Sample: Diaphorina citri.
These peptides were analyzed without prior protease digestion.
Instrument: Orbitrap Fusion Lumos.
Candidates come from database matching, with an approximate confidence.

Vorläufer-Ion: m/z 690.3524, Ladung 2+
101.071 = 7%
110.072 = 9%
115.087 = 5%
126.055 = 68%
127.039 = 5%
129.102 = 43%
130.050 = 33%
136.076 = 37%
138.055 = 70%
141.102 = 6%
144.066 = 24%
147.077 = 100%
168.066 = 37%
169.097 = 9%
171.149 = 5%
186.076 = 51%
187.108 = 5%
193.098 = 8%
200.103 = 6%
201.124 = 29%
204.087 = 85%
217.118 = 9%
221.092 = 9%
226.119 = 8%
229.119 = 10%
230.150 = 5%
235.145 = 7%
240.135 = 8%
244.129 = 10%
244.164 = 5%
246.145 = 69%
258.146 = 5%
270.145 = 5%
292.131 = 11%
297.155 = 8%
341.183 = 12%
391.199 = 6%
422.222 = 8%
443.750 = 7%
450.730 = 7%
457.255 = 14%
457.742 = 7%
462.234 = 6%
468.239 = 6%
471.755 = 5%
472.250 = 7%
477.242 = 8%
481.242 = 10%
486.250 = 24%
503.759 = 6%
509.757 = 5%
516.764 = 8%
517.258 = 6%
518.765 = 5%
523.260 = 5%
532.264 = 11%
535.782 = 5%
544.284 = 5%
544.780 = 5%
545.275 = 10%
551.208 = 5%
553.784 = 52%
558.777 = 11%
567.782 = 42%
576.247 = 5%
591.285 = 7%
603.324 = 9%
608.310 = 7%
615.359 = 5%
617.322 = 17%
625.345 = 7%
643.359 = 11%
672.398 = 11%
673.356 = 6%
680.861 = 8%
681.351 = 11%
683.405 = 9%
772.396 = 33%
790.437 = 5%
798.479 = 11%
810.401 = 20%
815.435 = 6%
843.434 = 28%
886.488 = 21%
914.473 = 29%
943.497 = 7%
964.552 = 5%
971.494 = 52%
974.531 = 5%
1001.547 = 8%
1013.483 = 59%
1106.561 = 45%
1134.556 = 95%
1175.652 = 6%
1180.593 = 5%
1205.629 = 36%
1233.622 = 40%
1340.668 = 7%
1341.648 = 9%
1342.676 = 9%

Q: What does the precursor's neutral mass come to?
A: By the relation M = (m/z − 1.00728) × 2, M is 1378.690 Da.

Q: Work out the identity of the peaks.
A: 147.077 -> y1; 246.145 -> y2; 608.310 -> y6; 457.255 -> b4; 544.284 -> b5; 643.359 -> b6; 772.396 -> b7; 843.434 -> b8; 422.222 -> b8^2+; 914.473 -> b9; 457.742 -> b9^2+; 971.494 -> b10; 486.250 -> b10^2+; 1134.556 -> b11; 567.782 -> b11^2+; 1233.622 -> b12; 617.322 -> b12^2+; 130.050 -> y1-NH3; 229.119 -> y2-NH3; 391.199 -> y3-H2O; 591.285 -> y6-NH3; 625.345 -> b6-H2O; 477.242 -> b10-H2O^2+; 558.777 -> b11-H2O^2+; 615.359 -> a6; 815.435 -> a8; 943.497 -> a10; 1106.561 -> a11; 1205.629 -> a12; 681.351 -> precursor-H2O^2+; 200.103 -> internal-AAG; 292.131 -> internal-AGY; 101.071 -> immonium Q; 136.076 -> immonium Y

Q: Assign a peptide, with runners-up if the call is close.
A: GRKDSVEAAGYVQ
Est. probability: 0.99
Lower-ranked matches: none close

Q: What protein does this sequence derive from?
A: TPPP family protein CG45057 (LOC103517436, A0A1S3DFH9), residues 197 to 209.

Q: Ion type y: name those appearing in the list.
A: y1, y2 and y6.

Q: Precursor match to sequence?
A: Taking 690.3493 as the calculated m/z, the error equals +4.5 ppm.